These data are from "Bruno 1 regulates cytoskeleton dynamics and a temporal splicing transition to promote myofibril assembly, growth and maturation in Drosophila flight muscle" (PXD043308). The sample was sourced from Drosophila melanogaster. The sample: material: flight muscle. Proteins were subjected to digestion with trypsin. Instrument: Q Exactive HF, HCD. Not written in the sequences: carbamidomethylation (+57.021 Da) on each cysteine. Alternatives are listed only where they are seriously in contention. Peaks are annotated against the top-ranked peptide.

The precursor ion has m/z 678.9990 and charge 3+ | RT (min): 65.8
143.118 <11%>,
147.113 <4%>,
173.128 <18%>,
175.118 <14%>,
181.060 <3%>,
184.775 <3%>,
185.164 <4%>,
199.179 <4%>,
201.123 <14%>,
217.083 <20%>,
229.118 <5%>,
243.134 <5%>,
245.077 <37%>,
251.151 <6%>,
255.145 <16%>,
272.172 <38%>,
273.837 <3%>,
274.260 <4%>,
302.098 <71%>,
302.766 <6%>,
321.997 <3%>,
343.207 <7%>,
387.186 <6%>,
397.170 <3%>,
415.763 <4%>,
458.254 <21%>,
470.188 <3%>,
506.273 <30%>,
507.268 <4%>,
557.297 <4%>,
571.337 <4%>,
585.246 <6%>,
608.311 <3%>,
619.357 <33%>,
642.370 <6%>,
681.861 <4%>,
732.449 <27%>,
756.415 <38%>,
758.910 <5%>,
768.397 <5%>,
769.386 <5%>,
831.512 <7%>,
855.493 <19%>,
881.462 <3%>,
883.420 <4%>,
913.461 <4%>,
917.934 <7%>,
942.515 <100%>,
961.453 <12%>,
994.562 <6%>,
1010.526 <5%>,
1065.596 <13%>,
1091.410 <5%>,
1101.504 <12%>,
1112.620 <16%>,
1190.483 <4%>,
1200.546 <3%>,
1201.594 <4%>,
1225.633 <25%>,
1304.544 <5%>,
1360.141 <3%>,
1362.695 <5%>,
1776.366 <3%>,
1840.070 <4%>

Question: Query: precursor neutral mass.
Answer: 2033.975 Da, found by subtracting 1.00728 from the m/z and multiplying the difference by 3.

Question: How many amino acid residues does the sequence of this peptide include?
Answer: 18 residues.

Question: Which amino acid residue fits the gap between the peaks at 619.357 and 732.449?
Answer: The separation is 113.092, consistent with leucine or isoleucine (L/I) at residue mass 113.084.

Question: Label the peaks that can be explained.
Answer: 175.118 y1, 272.172 y2, 343.207 y3, 506.273 y4, 619.357 y5, 732.449 y6, 831.512 y7, 994.562 y8, 1065.596 y9, 1225.633 y10, 1362.695 y11, 681.861 y11^2+, 917.934 y16^2+, 961.453 y17^2+, 201.123 b2, 255.145 y2-NH3, 173.128 a2

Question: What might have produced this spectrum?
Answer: LSGGGDWHCAYVLLYAPR
Estimated confidence: 99%

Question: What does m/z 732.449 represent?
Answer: Assignment for m/z 732.449: y6, i.e. the last 6 residues (LLYAPR), charge 1+.

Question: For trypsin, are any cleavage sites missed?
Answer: None were missed.

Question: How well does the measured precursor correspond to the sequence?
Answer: The calculated value is m/z 679.0000, and the resulting error is -1.5 ppm.